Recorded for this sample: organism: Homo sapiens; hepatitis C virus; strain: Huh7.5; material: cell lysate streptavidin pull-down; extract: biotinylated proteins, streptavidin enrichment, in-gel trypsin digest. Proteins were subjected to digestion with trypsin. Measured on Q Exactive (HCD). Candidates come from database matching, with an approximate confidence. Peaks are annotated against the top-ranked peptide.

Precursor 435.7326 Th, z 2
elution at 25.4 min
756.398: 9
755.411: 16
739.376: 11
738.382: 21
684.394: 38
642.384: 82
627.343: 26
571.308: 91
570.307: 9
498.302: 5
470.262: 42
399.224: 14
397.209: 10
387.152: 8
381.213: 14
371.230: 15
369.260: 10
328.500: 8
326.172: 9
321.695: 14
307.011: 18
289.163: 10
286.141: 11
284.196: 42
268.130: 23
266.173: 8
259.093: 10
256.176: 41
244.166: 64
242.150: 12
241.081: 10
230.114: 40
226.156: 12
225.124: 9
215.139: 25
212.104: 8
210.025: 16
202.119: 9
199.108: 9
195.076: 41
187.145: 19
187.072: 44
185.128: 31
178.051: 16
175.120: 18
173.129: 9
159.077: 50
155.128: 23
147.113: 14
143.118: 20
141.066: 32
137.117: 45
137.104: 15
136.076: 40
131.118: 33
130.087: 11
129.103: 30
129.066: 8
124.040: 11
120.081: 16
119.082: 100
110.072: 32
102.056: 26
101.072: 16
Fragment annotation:
  185.128 y1 +R(+10)
  284.196 y2 +V
  470.262 y4 +GE
  571.308 y5 +T
  684.394 y6 +I
  187.072 b2 +GE
  159.077 a2
  268.130 GEV-H2O internal
  286.141 GEV internal
  102.056 immonium E
Candidate: GEITGEVR(+10) [50%]; GELTGEVR(+10) [50%]
Neutral mass: 869.451 Da